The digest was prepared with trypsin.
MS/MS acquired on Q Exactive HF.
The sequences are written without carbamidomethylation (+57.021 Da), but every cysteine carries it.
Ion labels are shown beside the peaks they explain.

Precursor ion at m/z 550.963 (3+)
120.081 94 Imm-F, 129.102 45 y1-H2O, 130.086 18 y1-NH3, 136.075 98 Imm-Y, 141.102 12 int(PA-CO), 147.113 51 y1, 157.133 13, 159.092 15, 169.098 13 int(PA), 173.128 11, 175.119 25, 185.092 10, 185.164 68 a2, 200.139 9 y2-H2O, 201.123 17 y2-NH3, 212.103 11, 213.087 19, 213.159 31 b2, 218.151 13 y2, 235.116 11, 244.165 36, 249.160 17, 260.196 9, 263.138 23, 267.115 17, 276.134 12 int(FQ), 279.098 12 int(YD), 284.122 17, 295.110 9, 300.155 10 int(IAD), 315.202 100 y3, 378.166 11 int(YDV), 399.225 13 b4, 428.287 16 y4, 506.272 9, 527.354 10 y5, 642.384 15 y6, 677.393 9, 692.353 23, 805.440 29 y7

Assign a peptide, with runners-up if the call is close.
1. VIADFQTAYDVLPAK | high, 99%

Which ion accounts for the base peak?
m/z 315.202 is y3: the last 3 residues (PAK), charge 1+.

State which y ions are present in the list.
y1, y2, y3, y4, y5, y6 and y7.

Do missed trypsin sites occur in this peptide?
Missed sites: 0.

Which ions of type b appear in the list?
b2 and b4.